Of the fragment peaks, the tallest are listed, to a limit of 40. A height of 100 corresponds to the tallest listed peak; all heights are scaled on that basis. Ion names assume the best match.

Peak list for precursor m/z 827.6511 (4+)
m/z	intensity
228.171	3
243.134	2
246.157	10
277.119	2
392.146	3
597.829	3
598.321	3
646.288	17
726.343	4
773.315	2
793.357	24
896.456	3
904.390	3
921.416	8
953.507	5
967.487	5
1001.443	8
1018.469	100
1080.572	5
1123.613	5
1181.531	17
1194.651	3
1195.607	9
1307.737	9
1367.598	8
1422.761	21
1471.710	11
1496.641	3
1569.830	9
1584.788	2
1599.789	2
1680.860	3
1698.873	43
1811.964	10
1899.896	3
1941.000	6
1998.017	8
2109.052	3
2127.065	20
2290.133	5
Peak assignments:
228.171: b2
243.134: internal EI
246.157: y2
277.119: internal FE
392.146: internal DFE
597.829: b11²⁺
646.288: y6
726.343: internal PIRDED
793.357: y7
904.390: y8-NH3
921.416: y8
953.507: b8
1001.443: y9-NH3
1018.469: y9
1123.613: b10
1181.531: y10
1194.651: b11
1307.737: b12
1367.598: y12
1422.761: b13
1496.641: y13
1569.830: b14
1680.860: b15-H2O
1698.873: b15
1811.964: b16
1941.000: b17
1998.017: b18
2109.052: b19-H2O
2127.065: b19
2290.133: b20
Candidate peptides: {"VKPIRDEDGLAIDFEIEGEYPQFGNNDAR": "99%"}
Matched intensity: 89% | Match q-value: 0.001 | Observed mass: 3306.575 Da

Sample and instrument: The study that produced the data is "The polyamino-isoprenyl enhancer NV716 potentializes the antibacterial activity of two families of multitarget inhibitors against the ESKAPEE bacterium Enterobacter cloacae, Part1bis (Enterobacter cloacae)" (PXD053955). The sample under study is from Enterobacter cloacae. Sample conditions: strain: ATCC 23355; material: cell lysate; extract: streptavidin enrichment of click-labelled proteins. Protein cleavage by trypsin. Tandem mass spectra were obtained on Q Exactive Plus. Fragment m/z values are singly charged equivalents where a charge could be assigned, and as recorded otherwise.